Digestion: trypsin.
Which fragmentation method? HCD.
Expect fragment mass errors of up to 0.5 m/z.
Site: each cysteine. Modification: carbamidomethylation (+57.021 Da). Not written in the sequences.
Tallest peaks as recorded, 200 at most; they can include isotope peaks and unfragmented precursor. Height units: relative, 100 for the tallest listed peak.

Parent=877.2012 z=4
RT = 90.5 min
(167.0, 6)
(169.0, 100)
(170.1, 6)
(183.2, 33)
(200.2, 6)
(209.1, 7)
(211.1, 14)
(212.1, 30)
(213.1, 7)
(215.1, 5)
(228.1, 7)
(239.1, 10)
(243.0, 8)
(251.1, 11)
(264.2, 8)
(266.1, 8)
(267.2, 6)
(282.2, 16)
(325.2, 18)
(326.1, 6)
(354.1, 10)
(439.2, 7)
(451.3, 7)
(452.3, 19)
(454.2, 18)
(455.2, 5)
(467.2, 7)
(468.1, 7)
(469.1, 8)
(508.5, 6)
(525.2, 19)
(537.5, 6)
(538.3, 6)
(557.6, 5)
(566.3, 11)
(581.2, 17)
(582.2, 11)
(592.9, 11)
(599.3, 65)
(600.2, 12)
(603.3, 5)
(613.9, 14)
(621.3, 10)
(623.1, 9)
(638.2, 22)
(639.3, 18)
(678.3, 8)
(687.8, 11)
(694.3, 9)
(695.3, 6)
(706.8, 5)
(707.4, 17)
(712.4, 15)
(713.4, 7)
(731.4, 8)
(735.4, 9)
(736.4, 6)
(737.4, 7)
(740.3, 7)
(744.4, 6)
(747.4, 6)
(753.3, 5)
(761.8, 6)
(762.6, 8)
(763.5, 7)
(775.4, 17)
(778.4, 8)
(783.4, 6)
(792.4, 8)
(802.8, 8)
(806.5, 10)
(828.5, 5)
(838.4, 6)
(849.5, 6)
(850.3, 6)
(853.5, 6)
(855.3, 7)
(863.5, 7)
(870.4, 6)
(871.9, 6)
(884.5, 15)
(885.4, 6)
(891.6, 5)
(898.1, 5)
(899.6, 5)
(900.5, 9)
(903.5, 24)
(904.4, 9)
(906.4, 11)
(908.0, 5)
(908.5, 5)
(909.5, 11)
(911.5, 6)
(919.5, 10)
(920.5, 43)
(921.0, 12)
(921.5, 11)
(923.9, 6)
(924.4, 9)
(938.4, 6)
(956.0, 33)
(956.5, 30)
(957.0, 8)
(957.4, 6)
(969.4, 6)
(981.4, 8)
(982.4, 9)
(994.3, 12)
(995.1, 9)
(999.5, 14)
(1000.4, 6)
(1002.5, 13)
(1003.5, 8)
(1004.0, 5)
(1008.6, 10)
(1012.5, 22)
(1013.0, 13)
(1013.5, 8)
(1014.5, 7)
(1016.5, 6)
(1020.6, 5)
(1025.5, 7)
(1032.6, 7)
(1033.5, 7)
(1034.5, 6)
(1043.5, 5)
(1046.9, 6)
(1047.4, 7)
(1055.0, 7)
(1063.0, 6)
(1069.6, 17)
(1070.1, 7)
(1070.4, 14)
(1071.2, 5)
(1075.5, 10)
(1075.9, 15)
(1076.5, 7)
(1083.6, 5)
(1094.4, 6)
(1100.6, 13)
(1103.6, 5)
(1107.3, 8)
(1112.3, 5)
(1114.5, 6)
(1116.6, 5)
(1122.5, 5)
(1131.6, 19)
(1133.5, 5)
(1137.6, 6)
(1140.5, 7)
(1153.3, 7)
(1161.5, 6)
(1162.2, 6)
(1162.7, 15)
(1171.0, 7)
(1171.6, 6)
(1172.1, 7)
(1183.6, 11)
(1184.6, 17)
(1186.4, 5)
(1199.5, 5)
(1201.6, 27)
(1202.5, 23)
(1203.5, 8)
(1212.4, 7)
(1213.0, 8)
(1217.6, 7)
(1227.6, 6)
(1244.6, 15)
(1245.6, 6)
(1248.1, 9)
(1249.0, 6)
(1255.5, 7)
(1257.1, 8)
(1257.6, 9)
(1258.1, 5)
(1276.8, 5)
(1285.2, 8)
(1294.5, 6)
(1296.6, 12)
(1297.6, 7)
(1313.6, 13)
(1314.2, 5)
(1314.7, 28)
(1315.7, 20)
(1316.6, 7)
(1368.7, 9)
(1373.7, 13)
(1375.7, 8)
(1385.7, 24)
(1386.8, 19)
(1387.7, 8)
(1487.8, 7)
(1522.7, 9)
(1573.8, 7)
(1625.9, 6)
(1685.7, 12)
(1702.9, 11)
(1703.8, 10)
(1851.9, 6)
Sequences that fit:
  APLPNLEALHQVEIELSEHALTTDTAIHTDNL	90%
Mods: none
Mass error: +0.6 ppm
Matched intensity: 27%
Backbone bonds with an ion: 17 of 31
Observed mass: 3504.776 Da
Order not fixed by the main ion series: A1-P2, P4-E7, H10-Q11, V12-E15, L16-E18, H28-L32
Peak assignments: 169.0: b2, 228.1: y2-18, 264.2: b3-18, 282.2: b3, 592.9: b11(2+), 599.3: y5, 600.2: y5 iso1, 694.3: y6-18, 712.4: y6, 713.4: y6 iso1, 735.4: b7, 778.4: a8, 783.4: y7, 806.5: b8, 884.5: y8, 885.4: y8 iso1, 919.5: b9, 981.4: y9-18, 999.5: y9, 1000.4: y9 iso1, 1100.6: y10, 1183.6: y11-18, 1184.6: b11 or y11-17, 1201.6: y11, 1202.5: y11 iso1, 1296.6: y12-18, 1314.7: y12, 1315.7: y12 iso1, 1368.7: y13-17, 1385.7: y13, 1386.8: y13 iso1, 1522.7: y14, 1851.9: y17